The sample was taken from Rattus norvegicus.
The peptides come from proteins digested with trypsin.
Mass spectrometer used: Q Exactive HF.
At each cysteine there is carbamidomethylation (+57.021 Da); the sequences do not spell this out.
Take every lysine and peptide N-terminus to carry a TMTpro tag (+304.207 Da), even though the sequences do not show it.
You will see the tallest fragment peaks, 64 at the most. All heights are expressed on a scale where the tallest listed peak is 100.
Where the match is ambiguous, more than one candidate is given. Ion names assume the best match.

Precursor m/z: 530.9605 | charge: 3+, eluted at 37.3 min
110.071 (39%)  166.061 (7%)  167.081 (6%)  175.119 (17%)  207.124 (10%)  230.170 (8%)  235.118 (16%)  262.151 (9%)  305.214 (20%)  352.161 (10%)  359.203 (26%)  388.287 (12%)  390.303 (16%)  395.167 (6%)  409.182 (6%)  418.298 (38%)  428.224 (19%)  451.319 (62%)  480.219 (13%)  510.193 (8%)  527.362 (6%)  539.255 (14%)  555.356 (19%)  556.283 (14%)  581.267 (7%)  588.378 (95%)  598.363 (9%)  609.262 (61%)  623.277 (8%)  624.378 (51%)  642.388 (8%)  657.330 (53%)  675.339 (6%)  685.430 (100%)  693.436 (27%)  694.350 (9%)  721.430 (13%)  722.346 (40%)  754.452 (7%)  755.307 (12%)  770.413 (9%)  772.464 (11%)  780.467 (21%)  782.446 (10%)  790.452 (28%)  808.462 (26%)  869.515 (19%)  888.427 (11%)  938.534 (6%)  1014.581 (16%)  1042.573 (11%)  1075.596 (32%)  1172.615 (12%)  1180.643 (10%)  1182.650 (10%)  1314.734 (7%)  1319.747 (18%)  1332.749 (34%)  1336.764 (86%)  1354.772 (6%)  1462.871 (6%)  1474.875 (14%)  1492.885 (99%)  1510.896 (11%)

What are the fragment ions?
y(1) 451.319, y(2) 588.378, y(3) 685.430, y(4) 772.464, y(5) 869.515, b(1) 418.298, b(2) 555.356, y(4)-18 754.452, y(6)-98 938.534, y(7)-98 1075.596, b(3)-98 624.378, b(4)-98 721.430, b(5)-98 808.462, b(5)-18 888.427, b(7)-98 1042.573, a(1) 390.303, a(2) 527.362, PH-28 internal 207.124, PH internal 235.118, imm H 110.071, tag ion 305.214

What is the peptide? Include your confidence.
IHS[Phospho]PSPHK
Assignment confidence: almost certain, 99%

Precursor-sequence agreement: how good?
Error +1.3 ppm vs. calculated m/z 530.9598.

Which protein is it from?
Phagosome assembly factor 1 (Phaf1, O08654), residues 268 to 275.

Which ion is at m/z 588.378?
Assignment for m/z 588.378: y(2), i.e. the last 2 residues (HK), charge 1+.

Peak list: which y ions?
y1, y2, y3, y4 and y5.